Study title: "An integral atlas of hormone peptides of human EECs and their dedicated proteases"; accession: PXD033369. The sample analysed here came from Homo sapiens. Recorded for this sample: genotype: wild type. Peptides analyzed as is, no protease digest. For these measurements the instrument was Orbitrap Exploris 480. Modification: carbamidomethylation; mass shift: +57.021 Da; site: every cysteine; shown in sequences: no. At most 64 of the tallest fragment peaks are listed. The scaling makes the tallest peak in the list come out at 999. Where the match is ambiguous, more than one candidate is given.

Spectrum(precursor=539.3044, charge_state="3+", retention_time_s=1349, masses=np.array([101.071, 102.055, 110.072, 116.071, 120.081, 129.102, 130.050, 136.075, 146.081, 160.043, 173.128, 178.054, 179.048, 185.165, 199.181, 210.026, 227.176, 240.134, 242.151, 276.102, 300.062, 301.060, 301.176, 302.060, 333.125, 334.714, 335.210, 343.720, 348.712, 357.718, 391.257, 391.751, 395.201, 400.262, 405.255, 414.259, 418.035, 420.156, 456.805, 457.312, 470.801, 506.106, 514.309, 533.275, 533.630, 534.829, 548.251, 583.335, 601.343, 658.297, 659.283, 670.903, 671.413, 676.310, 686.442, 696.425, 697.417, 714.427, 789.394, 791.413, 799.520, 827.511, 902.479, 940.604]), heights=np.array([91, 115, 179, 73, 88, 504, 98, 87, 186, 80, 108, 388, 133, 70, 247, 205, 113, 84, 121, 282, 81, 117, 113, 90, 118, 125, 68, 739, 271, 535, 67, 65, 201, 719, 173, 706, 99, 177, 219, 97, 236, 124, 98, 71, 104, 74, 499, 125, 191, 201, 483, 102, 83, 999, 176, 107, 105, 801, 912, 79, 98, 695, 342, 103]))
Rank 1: KRQTSILIQKSGPC (confidence 0.99)
Modified residues: only the fixed ones
Chemical formula: C68H122N22O21S
Calculated mass: 1614.8876 Da
Intensity explained: 63%
Backbone bonds with an ion: 10 of 13
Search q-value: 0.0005
Neutral mass: 1614.891 Da
Stretches of unproven order: K1-T4
Fragment assignments: 179.048 y_1, 276.102 y_2, 333.125 y_3, 420.156 y_4, 548.251 y_5, 676.310 y_6, 789.394 y_7, 395.201 y_7++, 902.479 y_8, 514.309 b_4, 601.343 b_5, 301.176 b_5++, 714.427 b_6, 357.718 b_6++, 827.511 b_7, 414.259 b_7++, 940.604 b_8, 470.801 b_8++, 534.829 b_9++, 670.903 b_12++, 658.297 y_6-H2O, 659.283 y_6-NH3, 583.335 b_5-H2O, 348.712 b_6-H2O++, 405.255 b_7-H2O++, 799.520 a_7, 533.630 prec-NH3+++, 199.181 internal IL-CO, 227.176 internal IL, 242.151 internal IQ, 101.071 immonium Q